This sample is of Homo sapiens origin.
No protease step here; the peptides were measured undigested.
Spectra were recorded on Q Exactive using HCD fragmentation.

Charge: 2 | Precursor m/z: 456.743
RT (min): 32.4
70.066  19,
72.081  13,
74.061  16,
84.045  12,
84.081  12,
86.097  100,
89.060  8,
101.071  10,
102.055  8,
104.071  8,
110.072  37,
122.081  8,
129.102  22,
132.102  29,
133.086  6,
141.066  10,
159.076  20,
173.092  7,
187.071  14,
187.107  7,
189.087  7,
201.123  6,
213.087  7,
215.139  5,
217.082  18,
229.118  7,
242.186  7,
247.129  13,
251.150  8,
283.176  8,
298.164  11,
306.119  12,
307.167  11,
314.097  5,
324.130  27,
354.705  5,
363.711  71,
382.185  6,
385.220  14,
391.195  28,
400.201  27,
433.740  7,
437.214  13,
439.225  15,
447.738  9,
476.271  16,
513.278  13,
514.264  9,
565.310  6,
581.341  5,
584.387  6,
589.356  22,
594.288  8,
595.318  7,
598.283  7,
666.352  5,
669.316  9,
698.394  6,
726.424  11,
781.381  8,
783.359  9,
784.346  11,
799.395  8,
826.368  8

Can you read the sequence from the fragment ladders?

Precursor m/z 456.743 at 2+ works out to 911.471 Da neutral mass.

y series from the C-terminal end, starting value H2O + H+ (19.018):
y1 132.102: +113.084 = L/I
y2 247.129: +115.027 = D
y4 476.271: +229.142 = a gap that could be K + T
y5 589.356: +113.085 = L/I
Between the last y ion and the whole peptide (MH+): 323.12 = a gap that could be H + W

b-ion ladder, read starting at the N-terminus, from a single proton (1.007):
b? 187.071: +186.064 = a gap that could be W, or A + D, or E + G
b? 324.130: +137.059 = H
b? 437.214: +113.084 = L/I
b? 565.310: +128.096 = K
b? 666.352: +101.042 = T
b? 781.381: +115.029 = D
MH+ less water exceeds the last b ion by 113.09, corresponding to L/I

Result: (186.064 Da)HLKTDL, incomplete where a mass is shown. L stands for leucine or isoleucine, which have the same mass.

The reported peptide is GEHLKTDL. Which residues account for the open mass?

186.064 = GE (calculated 186.064)
Peptide mass: 911.471 Da (calculated).

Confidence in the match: almost certain
Ion assignments:
y1+ +L 132.102
y2+ +D 247.129
y4+ +KT 476.271
y5+ +L 589.356
y6++ +H 363.711
b2+ +GE 187.071
b3+ +H 324.130
b4+ +L 437.214
b5+ +K 565.310
b6+ +T 666.352
b7+ +D 781.381
b7++ 391.195
y2-H2O+ 229.118
y6-H2O++ 354.705
b3-H2O+ 306.119
a2+ 159.076
prec-H2O++ 447.738
internal TD-CO 189.087
internal TD 217.082
internal LK 242.186
internal HL 251.150
T immonium 74.061
E-H2O immonium 84.045
K-NH3 immonium 84.081
L/I immonium 86.097
E immonium 102.055
H immonium 110.072